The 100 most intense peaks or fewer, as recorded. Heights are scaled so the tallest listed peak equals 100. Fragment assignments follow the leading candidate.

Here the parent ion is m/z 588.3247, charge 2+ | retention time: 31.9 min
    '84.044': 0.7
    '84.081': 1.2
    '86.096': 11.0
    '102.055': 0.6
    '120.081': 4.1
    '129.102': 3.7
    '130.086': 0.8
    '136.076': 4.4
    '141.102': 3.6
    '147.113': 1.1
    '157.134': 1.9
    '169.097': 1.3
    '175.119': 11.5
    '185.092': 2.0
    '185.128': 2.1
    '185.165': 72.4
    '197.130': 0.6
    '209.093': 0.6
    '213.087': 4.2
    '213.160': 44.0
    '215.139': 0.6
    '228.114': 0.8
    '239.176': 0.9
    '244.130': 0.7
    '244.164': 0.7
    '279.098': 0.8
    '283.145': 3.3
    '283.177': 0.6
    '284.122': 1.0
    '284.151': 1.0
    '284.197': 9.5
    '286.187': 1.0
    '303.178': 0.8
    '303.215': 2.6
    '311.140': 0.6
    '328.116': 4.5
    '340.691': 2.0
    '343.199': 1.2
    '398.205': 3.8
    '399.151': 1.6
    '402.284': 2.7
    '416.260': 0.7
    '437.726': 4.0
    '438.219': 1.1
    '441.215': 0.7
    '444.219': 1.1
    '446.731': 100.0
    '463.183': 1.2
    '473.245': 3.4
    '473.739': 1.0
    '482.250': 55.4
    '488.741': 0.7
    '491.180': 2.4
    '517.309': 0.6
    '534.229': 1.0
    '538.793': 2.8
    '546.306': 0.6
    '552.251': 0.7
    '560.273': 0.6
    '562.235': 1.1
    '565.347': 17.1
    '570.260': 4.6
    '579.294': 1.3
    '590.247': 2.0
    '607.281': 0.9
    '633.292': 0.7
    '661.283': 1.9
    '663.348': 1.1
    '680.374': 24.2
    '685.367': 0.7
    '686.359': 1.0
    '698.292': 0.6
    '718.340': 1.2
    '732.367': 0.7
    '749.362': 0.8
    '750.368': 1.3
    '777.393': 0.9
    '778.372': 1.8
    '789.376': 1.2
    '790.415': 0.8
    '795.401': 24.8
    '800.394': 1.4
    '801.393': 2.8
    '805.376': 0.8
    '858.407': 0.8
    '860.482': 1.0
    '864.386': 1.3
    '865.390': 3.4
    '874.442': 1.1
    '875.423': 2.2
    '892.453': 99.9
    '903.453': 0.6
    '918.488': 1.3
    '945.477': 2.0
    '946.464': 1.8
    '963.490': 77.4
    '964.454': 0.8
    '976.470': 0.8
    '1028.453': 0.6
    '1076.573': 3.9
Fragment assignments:
175.119 y_1 +R
303.215 y_2 +K
402.284 y_3 +V
565.347 y_4 +Y
680.374 y_5 +D
340.691 y_5^2+
795.401 y_6 +D
398.205 y_6^2+
892.453 y_7 +P
446.731 y_7^2+
963.490 y_8 +A
482.250 y_8^2+
1076.573 y_9 +I
538.793 y_9^2+
213.160 b_2 +VI
284.197 b_3 +A
286.187 y_2-17
663.348 y_5-17
777.393 y_6-18
778.372 y_6-17
874.442 y_7-18
875.423 y_7-17
437.726 y_7-18^2+
438.219 y_7-17^2+
945.477 y_8-18
946.464 y_8-17
473.245 y_8-18^2+
473.739 y_8-17^2+
185.165 a_2
141.102 internal AP-28
157.134 internal IA-28
169.097 internal AP
185.092 internal PD-28
185.128 internal IA
213.087 internal PD
279.098 internal DY
284.122 internal APD
328.116 internal PDD
399.151 internal APDD
491.180 internal PDDY
590.247 internal PDDYV
718.340 internal PDDYVK
84.081 Imm-K-17
86.096 Imm-L/I
136.076 Imm-Y
Peptide: VIAPDDYVKR, probability 0.99
Calculated monoisotopic mass: 1174.6346 Da
Precursor mass error: +0.2 ppm
Share of listed intensity explained: 91%
Cleavages seen: 9 of 9
From protein: peptidylprolyl isomerase (KIW84_046351, A0A9D4XLM0)
Species: Pisum sativum
Precursor neutral mass: 1174.635 Da
Residues the ladder does not order: none

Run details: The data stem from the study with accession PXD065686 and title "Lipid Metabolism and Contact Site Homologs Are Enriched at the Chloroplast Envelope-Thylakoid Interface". The sample was obtained from Lathyrus oleraceus. Sample conditions: material: chloroplast membrane fraction; extract: sucrose gradient membrane fraction, in-gel tryptic digest. Peptides were produced with trypsin as the protease. Which instrument? Orbitrap Eclipse.